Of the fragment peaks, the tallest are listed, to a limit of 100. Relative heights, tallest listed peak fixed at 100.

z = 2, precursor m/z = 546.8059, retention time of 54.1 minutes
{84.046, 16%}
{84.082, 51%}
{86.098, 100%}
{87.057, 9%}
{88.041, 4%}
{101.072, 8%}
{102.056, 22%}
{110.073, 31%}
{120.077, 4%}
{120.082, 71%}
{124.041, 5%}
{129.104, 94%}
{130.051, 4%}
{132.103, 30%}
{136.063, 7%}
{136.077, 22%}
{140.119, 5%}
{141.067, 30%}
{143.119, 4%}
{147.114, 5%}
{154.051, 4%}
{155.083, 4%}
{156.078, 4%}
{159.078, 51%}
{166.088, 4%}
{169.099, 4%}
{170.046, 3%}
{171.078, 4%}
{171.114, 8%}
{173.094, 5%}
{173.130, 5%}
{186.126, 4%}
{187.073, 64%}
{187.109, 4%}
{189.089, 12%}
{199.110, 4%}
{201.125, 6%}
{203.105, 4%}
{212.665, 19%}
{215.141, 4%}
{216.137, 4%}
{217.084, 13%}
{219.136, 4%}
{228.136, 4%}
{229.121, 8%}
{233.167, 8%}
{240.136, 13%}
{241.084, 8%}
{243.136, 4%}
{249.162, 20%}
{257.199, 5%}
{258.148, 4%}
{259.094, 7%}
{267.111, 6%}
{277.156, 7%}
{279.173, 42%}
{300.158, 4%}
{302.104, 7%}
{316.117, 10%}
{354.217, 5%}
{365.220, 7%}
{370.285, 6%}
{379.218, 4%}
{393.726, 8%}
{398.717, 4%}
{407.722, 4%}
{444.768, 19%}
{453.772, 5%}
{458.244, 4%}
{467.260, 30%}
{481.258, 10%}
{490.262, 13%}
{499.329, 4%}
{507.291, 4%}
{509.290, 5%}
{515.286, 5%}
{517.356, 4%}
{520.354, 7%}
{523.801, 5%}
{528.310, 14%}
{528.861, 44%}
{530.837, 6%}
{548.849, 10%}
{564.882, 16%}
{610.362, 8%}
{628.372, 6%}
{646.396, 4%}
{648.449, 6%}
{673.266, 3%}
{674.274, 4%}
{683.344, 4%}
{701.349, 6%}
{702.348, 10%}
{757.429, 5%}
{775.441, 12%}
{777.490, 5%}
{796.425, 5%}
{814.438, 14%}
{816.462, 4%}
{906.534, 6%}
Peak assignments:
- 132.103: y1 +L
- 279.173: y2 +F
- 520.354: y4 +KI
- 648.449: y5 +K
- 777.490: y6 +E
- 906.534: y7 +E
- 453.772: y7(2+)
- 187.073: b2 +GE
- 316.117: b3 +E
- 701.349: b6 +EKK
- 814.438: b7 +I
- 407.722: b7(2+)
- 481.258: b8(2+) +F
- 444.768: y7-H2O(2+)
- 509.290: y8-H2O(2+)
- 683.344: b6-H2O
- 796.425: b7-H2O
- 398.717: b7-H2O(2+)
- 159.078: a2
- 370.285: int(KKI)
- 499.329: int(EKKI)
- 515.286: int(EEKK)
- 517.356: int(KKIF)
- 84.046: Imm-E-H2O
- 84.082: Imm-K-NH3
- 86.098: Imm-L/I
- 102.056: Imm-E
- 120.082: Imm-F
Likeliest peptide: GEEEKKIFL
Confidence: 99%
Modified residues: none
Calculated mass: 1091.5863 Da
Intensity explained: 46%
Bond coverage: 7 of 8
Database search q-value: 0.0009
Protein: Phosphatidylinositol 5-phosphate 4-kinase type-2 gamma (PIP4K2C, Q8TBX8)
Position in protein: 255-263
Protein's organism: Homo sapiens
Residues whose order the peaks leave open: G1-E2

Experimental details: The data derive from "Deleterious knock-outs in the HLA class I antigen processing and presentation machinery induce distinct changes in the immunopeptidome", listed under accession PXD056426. The sample was sourced from Homo sapiens. Sample details: strain: HAP1; material: cultured cells; extract: HLA class I immunopeptides (W6/32 immunoprecipitation). Data were acquired on peptides that had not been treated with a protease. The measurements used Q Exactive HF as the mass spectrometer and HCD for fragmentation.